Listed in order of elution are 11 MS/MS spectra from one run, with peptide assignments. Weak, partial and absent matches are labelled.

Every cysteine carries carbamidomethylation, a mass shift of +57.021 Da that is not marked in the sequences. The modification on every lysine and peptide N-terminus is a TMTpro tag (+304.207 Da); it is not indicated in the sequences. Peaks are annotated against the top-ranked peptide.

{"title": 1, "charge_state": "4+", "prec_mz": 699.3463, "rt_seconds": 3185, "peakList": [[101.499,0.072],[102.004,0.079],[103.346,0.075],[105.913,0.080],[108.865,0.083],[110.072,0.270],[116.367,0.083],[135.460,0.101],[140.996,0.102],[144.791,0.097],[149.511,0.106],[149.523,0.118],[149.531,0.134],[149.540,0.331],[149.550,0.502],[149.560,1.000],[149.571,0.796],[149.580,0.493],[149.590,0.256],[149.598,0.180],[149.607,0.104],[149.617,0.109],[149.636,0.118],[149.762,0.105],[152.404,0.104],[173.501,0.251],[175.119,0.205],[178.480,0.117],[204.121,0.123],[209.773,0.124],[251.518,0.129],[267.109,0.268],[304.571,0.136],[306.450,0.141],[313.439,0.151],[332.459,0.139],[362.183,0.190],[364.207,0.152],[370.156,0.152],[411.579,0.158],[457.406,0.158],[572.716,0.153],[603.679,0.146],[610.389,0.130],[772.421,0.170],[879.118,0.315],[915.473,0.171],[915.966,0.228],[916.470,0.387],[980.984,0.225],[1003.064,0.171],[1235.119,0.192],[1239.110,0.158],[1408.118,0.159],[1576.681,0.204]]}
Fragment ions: -
Proposed peptide: unidentified
Precursor neutral mass: 2793.356 Da

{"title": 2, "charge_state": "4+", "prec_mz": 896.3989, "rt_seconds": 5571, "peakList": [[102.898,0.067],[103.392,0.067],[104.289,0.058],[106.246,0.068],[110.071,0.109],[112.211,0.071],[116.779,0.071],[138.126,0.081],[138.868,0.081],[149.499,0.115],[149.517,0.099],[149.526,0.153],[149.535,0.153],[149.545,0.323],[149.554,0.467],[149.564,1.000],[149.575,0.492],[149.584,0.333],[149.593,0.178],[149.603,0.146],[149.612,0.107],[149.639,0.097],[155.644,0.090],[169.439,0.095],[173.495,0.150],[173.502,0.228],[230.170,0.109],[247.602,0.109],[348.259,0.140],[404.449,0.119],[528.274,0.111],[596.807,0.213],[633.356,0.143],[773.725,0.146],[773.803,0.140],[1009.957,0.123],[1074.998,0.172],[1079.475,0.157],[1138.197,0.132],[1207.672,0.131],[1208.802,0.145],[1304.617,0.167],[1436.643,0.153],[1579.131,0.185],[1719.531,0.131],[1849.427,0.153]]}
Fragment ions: -
Proposed peptide: unidentified
Precursor neutral mass: 3581.566 Da

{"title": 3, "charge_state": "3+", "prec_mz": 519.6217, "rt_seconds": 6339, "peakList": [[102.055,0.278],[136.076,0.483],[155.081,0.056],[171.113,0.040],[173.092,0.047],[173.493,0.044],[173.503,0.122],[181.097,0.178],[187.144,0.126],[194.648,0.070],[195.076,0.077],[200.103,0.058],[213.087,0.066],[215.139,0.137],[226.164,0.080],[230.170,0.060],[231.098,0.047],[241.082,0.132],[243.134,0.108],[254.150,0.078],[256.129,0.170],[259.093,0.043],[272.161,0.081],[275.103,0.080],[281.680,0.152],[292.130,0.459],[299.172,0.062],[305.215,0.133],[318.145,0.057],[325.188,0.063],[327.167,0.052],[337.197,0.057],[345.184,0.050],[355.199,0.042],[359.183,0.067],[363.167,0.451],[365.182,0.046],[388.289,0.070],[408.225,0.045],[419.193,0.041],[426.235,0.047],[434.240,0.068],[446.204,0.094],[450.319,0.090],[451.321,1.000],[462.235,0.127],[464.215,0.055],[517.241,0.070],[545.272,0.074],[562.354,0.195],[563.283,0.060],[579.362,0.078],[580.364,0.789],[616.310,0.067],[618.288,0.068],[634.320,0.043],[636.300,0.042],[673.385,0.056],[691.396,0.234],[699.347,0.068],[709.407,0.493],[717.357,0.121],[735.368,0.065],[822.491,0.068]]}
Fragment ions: -
Proposed peptide: unassigned
Precursor neutral mass: 1555.843 Da

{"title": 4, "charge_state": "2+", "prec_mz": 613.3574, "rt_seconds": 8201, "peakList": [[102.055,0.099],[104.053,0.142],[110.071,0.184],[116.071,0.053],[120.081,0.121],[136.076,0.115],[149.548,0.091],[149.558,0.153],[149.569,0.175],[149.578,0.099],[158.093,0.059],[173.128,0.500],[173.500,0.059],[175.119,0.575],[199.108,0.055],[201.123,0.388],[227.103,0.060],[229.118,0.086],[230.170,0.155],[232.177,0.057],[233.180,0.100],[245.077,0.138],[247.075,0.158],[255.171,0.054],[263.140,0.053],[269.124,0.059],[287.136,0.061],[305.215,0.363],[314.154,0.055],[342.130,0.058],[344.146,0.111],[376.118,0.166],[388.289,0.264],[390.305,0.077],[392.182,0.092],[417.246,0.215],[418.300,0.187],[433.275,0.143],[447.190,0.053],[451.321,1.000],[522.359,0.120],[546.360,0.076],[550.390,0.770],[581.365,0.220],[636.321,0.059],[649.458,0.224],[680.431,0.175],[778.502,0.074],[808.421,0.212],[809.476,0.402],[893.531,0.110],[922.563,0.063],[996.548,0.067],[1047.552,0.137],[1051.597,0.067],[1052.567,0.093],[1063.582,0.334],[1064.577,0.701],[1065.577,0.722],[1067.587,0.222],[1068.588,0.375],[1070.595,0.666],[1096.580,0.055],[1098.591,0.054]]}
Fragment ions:
imm. E 102.055
imm. Y 136.076
y1-NH3+ 158.093
y1+ 175.119
y2-NH3+ 287.136
whole tag 305.215
a1+ 390.305
y3+ 417.246
b1+ 418.300
b2+ 581.365
b3+ 680.431
y6+ 808.421
b4+ 809.476
b5+ 922.563
b6+ 1051.597
Proposed peptide: IYVEIER
Estimated confidence: 85%
Not ruled out: something else - 15%
Error: -3.0 ppm
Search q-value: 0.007
Protein: 26S proteasome non-ATPase regulatory subunit 12 (Psmd12, Q9D8W5)
Protein positions: 136-142
Precursor neutral mass: 1224.700 Da

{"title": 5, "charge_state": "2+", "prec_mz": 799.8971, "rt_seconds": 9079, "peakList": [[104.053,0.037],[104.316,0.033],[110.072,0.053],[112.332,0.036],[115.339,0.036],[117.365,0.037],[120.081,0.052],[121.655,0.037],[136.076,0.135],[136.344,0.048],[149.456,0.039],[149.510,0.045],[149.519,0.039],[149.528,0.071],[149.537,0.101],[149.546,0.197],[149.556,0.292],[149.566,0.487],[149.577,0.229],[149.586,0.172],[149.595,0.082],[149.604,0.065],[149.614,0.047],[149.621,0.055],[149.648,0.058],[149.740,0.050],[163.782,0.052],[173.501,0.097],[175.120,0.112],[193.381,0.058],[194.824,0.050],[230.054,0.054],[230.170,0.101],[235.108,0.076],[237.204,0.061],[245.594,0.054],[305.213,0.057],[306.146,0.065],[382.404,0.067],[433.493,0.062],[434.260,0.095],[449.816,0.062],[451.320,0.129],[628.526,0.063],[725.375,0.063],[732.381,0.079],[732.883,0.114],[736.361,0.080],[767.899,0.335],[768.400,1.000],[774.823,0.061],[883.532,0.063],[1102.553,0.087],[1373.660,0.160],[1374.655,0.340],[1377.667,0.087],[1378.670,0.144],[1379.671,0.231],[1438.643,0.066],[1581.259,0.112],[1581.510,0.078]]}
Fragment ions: -
Proposed peptide: unknown
Precursor neutral mass: 1597.780 Da

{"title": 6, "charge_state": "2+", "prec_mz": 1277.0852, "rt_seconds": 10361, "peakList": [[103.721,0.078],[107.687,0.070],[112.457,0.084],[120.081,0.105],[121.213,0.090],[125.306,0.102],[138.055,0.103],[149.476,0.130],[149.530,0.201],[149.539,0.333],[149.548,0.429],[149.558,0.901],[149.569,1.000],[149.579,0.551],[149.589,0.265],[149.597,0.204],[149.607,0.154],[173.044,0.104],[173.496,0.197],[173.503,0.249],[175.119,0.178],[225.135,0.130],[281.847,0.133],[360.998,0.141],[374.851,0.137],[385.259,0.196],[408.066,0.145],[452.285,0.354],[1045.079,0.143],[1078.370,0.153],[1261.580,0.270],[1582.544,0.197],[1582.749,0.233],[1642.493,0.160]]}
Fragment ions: -
Proposed peptide: unidentified
Precursor neutral mass: 2552.156 Da

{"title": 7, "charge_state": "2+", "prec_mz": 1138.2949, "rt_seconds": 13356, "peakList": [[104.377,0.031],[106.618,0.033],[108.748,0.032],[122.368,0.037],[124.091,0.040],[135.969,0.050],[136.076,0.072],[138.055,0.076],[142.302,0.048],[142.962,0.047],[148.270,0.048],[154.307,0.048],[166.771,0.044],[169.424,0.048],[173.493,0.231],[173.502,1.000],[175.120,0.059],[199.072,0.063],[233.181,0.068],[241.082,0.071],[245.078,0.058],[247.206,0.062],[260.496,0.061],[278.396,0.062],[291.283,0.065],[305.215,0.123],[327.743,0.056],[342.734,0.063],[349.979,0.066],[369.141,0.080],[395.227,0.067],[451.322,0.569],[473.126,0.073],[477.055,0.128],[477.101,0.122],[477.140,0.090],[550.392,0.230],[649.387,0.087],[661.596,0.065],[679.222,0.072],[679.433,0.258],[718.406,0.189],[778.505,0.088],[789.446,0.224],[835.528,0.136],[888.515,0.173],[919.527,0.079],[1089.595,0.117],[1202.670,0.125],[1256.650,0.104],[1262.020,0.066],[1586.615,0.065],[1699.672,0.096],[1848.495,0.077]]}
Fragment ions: -
Proposed peptide: not identified
Precursor neutral mass: 2274.575 Da

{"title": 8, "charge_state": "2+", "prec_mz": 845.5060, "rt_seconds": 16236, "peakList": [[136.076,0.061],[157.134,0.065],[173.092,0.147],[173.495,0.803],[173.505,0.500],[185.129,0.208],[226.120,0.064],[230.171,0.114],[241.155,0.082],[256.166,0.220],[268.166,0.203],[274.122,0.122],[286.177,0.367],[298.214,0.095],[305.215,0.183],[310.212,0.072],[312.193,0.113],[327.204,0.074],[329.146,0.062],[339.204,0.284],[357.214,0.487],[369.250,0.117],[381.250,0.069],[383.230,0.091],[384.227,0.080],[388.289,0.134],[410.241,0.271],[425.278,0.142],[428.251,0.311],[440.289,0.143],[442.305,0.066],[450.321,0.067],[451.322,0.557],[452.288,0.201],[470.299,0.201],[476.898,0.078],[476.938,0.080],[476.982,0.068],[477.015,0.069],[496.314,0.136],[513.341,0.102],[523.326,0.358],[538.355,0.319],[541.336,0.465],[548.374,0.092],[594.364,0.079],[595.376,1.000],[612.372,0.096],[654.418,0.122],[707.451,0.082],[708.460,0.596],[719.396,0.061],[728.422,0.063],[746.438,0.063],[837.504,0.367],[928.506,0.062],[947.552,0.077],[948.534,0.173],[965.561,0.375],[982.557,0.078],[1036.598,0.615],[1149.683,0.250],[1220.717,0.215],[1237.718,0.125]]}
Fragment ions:
internal AAL 256.166
whole tag 305.215
y1+ 451.322
b1+ 452.288
b2+ 523.326
y2+ 538.355
b3+ 594.364
y3+ 595.376
b4+ 707.451
y6-H2O+ 965.561
y8-H2O+ 1149.683
y9-H2O+ 1220.717
Proposed peptide: FAALMTRGSK
Estimated confidence: 80%
Not ruled out: something else - 20%
Precursor neutral mass: 1688.997 Da

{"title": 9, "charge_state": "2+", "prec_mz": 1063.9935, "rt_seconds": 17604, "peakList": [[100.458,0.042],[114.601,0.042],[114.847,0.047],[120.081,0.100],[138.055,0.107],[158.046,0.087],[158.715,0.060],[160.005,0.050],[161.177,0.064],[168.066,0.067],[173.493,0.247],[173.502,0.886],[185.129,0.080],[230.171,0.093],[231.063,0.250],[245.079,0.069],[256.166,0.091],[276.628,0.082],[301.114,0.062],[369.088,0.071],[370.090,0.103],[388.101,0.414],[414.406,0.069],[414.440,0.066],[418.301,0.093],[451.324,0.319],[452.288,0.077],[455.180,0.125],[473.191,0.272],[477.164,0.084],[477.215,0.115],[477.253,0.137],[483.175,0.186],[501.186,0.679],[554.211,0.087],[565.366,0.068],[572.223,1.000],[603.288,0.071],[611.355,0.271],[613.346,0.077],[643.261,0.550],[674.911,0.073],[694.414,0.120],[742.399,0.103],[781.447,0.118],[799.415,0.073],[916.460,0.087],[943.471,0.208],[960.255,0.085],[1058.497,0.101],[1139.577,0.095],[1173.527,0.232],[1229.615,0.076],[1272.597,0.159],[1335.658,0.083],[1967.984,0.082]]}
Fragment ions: -
Proposed peptide: unidentified
Precursor neutral mass: 2125.972 Da

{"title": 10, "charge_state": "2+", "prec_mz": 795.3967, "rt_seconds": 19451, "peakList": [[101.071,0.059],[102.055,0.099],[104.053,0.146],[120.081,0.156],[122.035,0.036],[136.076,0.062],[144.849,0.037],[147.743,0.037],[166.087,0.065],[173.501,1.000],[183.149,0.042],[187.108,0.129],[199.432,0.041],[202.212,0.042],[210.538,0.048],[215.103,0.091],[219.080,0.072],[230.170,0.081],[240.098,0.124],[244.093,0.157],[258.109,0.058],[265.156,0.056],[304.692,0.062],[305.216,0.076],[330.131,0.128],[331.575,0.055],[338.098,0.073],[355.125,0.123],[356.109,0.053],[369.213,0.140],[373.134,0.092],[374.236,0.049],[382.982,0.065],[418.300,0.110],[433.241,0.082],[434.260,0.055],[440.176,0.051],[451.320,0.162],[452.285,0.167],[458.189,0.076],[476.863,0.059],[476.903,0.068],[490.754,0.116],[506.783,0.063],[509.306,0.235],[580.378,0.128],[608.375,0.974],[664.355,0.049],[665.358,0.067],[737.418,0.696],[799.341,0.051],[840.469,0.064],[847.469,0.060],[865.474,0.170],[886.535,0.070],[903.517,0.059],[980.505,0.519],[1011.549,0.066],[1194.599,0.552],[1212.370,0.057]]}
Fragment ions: -
Proposed peptide: unknown
Precursor neutral mass: 1588.779 Da

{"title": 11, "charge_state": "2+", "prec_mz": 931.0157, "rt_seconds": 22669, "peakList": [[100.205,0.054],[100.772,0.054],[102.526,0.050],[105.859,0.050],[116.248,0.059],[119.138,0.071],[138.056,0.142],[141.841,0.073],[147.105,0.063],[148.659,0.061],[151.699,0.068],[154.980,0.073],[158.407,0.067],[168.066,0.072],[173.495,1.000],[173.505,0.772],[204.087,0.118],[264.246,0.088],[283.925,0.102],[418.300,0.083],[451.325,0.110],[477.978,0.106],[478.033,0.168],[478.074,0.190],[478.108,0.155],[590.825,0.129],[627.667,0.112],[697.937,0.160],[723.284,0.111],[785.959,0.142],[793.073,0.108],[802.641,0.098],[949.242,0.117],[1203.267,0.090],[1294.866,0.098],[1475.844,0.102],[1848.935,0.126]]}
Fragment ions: -
Proposed peptide: no peptide assigned
Precursor neutral mass: 1860.017 Da

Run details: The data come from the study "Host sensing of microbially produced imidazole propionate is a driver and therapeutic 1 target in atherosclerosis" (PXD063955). The sample analysed here came from Mus musculus. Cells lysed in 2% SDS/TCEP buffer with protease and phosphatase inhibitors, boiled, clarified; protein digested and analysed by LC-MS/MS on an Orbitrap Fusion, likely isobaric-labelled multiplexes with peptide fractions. The protein sample was treated with trypsin for digestion. Spectra were acquired by HCD fragmentation; the instrument was Orbitrap Fusion.